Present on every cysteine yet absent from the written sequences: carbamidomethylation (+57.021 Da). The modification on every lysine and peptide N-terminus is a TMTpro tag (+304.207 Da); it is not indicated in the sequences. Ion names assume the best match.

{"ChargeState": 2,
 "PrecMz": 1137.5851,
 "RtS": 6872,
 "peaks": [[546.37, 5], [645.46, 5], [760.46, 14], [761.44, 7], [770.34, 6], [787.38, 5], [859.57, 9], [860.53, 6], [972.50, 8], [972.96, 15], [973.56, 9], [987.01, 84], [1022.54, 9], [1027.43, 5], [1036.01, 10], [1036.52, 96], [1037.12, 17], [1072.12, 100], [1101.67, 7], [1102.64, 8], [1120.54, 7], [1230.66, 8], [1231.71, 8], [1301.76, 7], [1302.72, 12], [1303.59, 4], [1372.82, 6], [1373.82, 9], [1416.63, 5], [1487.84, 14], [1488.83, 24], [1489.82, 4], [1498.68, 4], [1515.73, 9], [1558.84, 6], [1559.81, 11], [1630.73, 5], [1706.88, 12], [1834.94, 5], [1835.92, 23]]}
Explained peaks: 787.38 [y7], 973.56 [y9 +AD], 1302.72 [y12 +EEA], 546.37 [b2 +QI], 645.46 [b3 +V], 760.46 [b4 +D], 859.57 [b5 +V], 972.50 [b6 +L], 1101.67 [b7 +E], 1230.66 [b8 +E], 1301.76 [b9 +A], 1372.82 [b10 +A], 1487.84 [b11 +D], 1558.84 [b12 +A], 1834.94 [b14 +FE], 1036.52 [b16++ +HV], 770.34 [y7-NH3], 1027.43 [y10-NH3], 761.44 [b4 M+1], 860.53 [b5 M+1], 1303.59 [y12 M+1]
Best hit: QIVDVLEEAADAFEHVAN, 99%
Mods: only the fixed ones
Molecular formula: C94[13C]7H157N23[15N]2O34
Theoretical neutral mass: 2273.1500 Da
Precursor mass error: +2.5 ppm
Backbone bonds with an ion: 13 of 17
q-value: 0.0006
Termini: one end was not made by the enzyme

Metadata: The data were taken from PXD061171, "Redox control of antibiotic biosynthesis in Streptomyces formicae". This one is from Streptomyces formicae. Recorded for this sample: material: whole-cell biomass; medium: SFM agar; time: 5 days growth. Digestion was done with trypsin. MS2 spectra: CID, acquired on Orbitrap Eclipse. Fragment m/z values are accurate only to about 0.5.